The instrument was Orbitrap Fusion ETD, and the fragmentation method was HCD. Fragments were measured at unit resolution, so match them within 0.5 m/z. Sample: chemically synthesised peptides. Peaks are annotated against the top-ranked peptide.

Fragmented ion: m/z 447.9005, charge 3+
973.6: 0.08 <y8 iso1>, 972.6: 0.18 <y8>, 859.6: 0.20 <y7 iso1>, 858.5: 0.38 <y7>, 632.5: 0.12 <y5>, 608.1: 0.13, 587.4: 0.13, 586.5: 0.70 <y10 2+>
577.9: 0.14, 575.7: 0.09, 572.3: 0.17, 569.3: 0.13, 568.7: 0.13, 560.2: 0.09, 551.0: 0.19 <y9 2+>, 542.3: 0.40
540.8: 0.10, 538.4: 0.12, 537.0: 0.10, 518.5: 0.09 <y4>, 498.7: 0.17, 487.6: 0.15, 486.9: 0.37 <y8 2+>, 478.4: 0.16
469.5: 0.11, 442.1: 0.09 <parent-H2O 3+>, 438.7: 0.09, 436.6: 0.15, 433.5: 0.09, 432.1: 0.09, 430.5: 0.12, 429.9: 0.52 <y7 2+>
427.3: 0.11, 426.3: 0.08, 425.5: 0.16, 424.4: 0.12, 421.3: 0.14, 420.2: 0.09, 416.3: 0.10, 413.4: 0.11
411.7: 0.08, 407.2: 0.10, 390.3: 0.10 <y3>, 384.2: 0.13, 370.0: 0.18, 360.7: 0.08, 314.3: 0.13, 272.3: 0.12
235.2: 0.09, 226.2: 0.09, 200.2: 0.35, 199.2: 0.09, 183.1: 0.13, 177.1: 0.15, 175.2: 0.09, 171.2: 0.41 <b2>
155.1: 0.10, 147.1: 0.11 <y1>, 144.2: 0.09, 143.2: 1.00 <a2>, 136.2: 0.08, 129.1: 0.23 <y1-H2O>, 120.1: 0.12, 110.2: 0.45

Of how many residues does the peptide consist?
12 residues in total.

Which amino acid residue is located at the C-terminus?
Lysine (K)

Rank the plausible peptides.
  GLAQNPENQSRK [99%]

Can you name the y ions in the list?
y1, y3, y4, y5, y7, y8, y9 and y10.

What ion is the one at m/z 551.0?
m/z 551.0 is assigned as y9 2+, that is, the last 9 residues (QNPENQSRK), charge 2+.

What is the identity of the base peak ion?
The m/z 143.2 peak is a2, meaning the first 2 residues (GL), charge 1+, minus CO.